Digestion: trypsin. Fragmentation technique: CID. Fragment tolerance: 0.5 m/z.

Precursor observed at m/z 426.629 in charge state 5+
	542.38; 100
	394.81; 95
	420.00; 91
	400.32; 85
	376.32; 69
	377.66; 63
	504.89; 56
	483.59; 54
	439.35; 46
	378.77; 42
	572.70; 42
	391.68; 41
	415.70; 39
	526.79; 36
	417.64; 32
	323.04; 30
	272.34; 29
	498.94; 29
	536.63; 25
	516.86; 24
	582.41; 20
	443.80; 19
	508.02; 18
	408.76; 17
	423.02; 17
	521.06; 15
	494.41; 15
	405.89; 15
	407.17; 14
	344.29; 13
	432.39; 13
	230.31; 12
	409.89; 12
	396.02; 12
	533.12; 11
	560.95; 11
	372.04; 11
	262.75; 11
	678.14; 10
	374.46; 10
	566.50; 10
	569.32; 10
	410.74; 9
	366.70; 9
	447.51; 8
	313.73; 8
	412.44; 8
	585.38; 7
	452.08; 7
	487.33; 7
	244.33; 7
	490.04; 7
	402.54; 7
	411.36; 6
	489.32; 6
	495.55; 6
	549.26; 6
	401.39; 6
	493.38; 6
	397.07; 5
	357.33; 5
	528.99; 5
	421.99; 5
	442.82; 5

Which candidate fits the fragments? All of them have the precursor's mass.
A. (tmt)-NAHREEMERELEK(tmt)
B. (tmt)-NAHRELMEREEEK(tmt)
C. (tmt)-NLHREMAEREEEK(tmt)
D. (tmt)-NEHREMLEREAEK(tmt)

A
b and y ion matches: 17 for A, 9 for B, 7 for C and 7 for D.

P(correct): 0.98
What each peak is:
y1: 376.32
y4^2+: 374.46
y6^2+: 516.86
y7^2+: 582.41
y10^3+: 526.79
y11^3+: 572.70
b1: 344.29
b6^2+: 483.59
b7^2+: 549.26
b10^3+: 504.89
y2-18: 487.33